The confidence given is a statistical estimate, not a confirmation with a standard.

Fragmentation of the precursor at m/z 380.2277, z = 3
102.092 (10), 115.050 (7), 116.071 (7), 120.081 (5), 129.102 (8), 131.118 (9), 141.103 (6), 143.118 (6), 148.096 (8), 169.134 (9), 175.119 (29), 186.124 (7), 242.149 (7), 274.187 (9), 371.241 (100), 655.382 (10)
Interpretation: LQK[GG]GNLPVR [confident]
PTMs: a diglycine remnant of ubiquitin on K3
Cleavages seen: 5 of 8
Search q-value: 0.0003
Species: Homo sapiens
Stretches of unproven order: L1-Q2, G4-L6
Fragment annotation: 175.119: y1 +R | 274.187: y2 +V | 371.241: y3 +P | 186.124: y3 2+ | 655.382: y6 +GNL | 242.149: b2 +LQ

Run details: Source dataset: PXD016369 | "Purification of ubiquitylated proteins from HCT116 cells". The sample is from Homo sapiens. The sample: strain: HCT116; material: cells; health: colon carcinoma; treatment: untreated; dose: 0 M; time: 0 min; extract: di-Gly peptide enrichment of TUBE-captured ubiquitylated proteins. The sample was digested using trypsin. The peptides were measured on Q Exactive.